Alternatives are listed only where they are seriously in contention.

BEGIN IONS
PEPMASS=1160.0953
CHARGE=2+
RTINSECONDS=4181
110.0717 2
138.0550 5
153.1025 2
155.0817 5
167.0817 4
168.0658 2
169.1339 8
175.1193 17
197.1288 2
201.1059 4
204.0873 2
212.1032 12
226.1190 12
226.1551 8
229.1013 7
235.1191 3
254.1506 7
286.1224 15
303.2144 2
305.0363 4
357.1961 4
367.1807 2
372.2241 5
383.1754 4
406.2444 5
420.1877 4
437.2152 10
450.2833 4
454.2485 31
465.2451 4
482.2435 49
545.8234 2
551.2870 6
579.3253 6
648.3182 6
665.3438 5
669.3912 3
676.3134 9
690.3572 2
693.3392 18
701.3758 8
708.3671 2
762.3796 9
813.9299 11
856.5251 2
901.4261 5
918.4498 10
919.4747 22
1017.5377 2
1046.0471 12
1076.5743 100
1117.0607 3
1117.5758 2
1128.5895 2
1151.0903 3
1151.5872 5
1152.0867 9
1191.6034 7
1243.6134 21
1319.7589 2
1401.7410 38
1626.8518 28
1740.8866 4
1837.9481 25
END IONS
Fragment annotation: [(175.1193, "y1+"), (303.2144, "y2+"), (450.2833, "y3+"), (579.3253, "y4+"), (708.3671, "y5+"), (1076.5743, "y9+"), (1191.6034, "y10+"), (1401.7410, "y12+"), (701.3758, "y12++"), (1626.8518, "y14+"), (813.9299, "y14++"), (1837.9481, "y16+"), (919.4747, "y16++"), (1017.5377, "y18++"), (1046.0471, "y19++"), (229.1013, "b2+"), (286.1224, "b3+"), (383.1754, "b4+"), (482.2435, "b5+"), (693.3392, "b7+"), (918.4498, "b9+"), (1128.5895, "b11+"), (1243.6134, "b12+"), (690.3572, "y5-H2O+"), (676.3134, "b7-NH3+"), (901.4261, "b9-NH3+"), (201.1059, "a2+"), (454.2485, "a5+"), (665.3438, "a7+"), (1151.0903, "prec-H2O++"), (1151.5872, "prec-NH3++"), (155.0817, "internal-GP"), (169.1339, "internal-PV-CO"), (197.1288, "internal-PV"), (212.1032, "internal-PN"), (226.1190, "internal-PQ"), (254.1506, "internal-GPV"), (437.2152, "internal-PNPQ"), (551.2870, "internal-PQPID"), (1152.0867, "prec-NH3++ 13C")]
Putative peptide: PMGPVPNPQPIDPASLEEFKR
Reliability: 99%
Alternative assignments: none found
Elemental formula: C104H163N27O31S
Theoretical neutral mass: 2318.1729 Da
Precursor error: +1.4 ppm
Explained intensity: 86%
Cleavages seen: 13 of 20
Source protein: Plasmalemma vesicle-associated protein (PLVAP, Q9BX97)
Position in protein: 403-423
Taxon: Homo sapiens
Observed mass: 2318.176 Da
Residues whose order the peaks leave open: P1-M2, P6-N7, P8-Q9, P10-I11, P13-L16

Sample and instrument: Species: Homo sapiens. Sample conditions: material: kidney tissue; method: LC-MS/MS, Q Exactive HF. Digestion protease: trypsin. Acquired with HCD fragmentation.